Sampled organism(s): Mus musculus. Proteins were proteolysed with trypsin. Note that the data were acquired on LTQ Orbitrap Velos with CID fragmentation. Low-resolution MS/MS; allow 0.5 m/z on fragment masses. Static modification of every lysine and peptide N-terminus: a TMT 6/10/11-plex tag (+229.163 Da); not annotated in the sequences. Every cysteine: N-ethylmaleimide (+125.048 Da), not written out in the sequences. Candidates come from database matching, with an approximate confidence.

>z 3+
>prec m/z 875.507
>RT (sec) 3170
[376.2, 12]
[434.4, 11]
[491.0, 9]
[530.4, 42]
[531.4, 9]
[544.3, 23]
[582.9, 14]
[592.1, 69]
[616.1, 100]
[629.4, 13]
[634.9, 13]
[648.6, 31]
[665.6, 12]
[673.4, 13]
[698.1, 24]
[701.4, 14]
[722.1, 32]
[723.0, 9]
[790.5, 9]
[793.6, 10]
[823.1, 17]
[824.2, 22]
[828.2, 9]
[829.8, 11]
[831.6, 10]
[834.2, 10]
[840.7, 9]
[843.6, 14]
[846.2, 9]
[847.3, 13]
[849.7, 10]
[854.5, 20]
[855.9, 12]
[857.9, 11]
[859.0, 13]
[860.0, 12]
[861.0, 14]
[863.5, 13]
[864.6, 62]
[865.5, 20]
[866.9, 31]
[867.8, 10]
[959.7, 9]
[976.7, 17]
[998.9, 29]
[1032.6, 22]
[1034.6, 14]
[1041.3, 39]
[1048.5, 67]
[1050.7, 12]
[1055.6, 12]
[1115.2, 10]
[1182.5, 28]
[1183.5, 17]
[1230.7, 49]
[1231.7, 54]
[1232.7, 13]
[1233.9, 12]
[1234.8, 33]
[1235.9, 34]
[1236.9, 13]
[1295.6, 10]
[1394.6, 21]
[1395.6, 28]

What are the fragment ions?
376.2: y1; 530.4: y3; 629.4: y4; 1230.7: y7; 616.1: y7 2+; 665.6: y8 2+; 722.1: y9 2+; 823.1: y11 2+; 976.7: y14 2+; 1041.3: y15 2+; 544.3: b3; 673.4: b4; 434.4: b6 2+; 491.0: b7 2+; 1182.5: b9; 592.1: b9 2+; 1295.6: b10; 648.6: b10 2+; 1394.6: b11; 698.1: b11 2+; 998.9: b14 2+; 1048.5: b15 2+; 582.9: b9-H2O 2+; 531.4: y3 iso1; 1183.5: b9 iso1

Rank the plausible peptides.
{"AQDEGHLSDIVPFKVPGK": "99%"}

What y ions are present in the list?
y1, y3, y4, y7, y8, y9, y11, y14 and y15.